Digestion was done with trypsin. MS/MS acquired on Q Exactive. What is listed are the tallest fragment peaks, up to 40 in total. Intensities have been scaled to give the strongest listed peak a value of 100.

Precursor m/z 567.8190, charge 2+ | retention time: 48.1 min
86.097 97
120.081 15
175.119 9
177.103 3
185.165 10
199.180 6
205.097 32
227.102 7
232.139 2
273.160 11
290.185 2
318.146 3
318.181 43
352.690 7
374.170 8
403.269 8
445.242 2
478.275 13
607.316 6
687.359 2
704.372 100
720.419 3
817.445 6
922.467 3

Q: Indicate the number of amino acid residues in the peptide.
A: It has 10 residues.

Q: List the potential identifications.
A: FGLIPEFVGR 99%

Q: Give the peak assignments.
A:
ion	m/z
y6+	704.372
immonium L/I	86.097
b3+	318.181
b2+	205.097
immonium F	120.081
y4+	478.275
y1+	175.119
int PEF	374.170
int PE	227.102
y6++	352.690
y5+	607.316
a2+	177.103
a3+	290.185
y2+	232.139

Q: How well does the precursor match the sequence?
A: The calculated value is m/z 567.8189, and the resulting error is +0.1 ppm.

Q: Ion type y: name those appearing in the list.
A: y1, y2, y4, y5 and y6.

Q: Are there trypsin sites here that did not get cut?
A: No.